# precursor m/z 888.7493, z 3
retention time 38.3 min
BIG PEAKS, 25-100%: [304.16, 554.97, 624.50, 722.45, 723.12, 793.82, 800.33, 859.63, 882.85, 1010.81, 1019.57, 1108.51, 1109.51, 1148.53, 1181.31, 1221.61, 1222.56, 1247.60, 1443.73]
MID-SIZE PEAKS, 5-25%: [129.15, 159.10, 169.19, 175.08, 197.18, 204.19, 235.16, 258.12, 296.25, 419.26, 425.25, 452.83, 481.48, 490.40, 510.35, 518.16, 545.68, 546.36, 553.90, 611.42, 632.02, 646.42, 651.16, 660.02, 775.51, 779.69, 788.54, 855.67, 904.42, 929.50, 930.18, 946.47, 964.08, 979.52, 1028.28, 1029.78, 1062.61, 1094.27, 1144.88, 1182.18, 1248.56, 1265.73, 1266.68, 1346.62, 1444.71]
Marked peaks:
y1	175.08
y2	304.16
y3	419.26
y7²⁺	452.83
b9²⁺	490.40
y8²⁺	510.35
y4	518.16
b10²⁺	554.97
b11²⁺	611.42
y10²⁺	624.50
y5	646.42
b12²⁺	660.02
y12²⁺	722.45
y6	775.51
parent-H2O³⁺	882.85
y7	904.42
b9	979.52
y8	1019.57
b10	1108.51
b10 iso1	1109.51
y9	1148.53
b21²⁺	1181.31
b11	1221.61
b11 iso1	1222.56
y10	1247.60
y10 iso1	1248.56
y11	1346.62
y12	1443.73
y12 iso1	1444.71
Ranking:
  ESDRYPSGSEIPVVEDEEKVDER - high, 99%
Elemental formula: C111H174N30O46; Precursor mass error: +2.3 ppm; Explained intensity: 61%; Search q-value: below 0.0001; Organism: Mus musculus; Observed mass: 2663.226 Da; Residues the ladder does not order: E1-S9

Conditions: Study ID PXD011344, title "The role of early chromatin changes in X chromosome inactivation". Biological source: Mus musculus. Experimental condition: strain: TX1072 female embryonic stem cell line or derived clone; material: embryonic stem cell nuclear extract; extract: anti-FLAG immunoprecipitation, on-bead digest. The protein sample was treated with trypsin for digestion. MS instrument: Orbitrap Fusion | fragmentation: HCD. Low-resolution MS/MS; allow 0.5 m/z on fragment masses.